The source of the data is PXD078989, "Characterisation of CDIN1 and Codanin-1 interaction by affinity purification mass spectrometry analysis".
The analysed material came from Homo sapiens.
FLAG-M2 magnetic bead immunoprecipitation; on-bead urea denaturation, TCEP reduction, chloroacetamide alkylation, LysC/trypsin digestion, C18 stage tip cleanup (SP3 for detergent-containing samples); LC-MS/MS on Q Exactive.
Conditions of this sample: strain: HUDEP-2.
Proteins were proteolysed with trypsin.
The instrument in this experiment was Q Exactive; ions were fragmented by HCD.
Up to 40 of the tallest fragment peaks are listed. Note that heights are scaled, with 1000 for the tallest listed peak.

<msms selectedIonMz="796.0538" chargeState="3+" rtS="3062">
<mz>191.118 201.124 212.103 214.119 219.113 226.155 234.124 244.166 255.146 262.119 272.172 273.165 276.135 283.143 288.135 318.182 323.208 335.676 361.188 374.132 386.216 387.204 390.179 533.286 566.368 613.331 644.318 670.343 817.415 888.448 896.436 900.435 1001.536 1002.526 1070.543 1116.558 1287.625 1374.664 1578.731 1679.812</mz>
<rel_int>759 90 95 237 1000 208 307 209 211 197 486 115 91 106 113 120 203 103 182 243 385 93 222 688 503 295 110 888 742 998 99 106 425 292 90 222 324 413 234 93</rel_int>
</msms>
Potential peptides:
1. FAVNFQTGFSGNDIAFHFNPR [0.99]
PTMs: none; Elemental formula: C111H152N30O30; Calculated mass: 2385.1291 Da; Precursor mass error: +4.4 ppm; Intensity explained: 79%; Backbone bonds with an ion: 14 of 20; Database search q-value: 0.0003; Taxon: Homo sapiens; Measured neutral mass: 2385.140 Da
Matched peaks:
  191.118 a2
  212.103 int(NP)
  214.119 int(VN)
  219.113 b2
  234.124 int(NF-CO)
  255.146 y2-NH3
  262.119 int(NF)
  272.172 y2
  276.135 int(FQ)
  318.182 b3
  335.676 y5^2
  361.188 int(VNF)
  374.132 int(SGND)
  386.216 y3
  390.179 int(NFQ)
  533.286 y4
  644.318 y11^2
  670.343 y5
  817.415 y6
  888.448 y7
  1001.536 y8
  1116.558 y9
  1287.625 y11
  1374.664 y12
  1578.731 y14
  1679.812 y15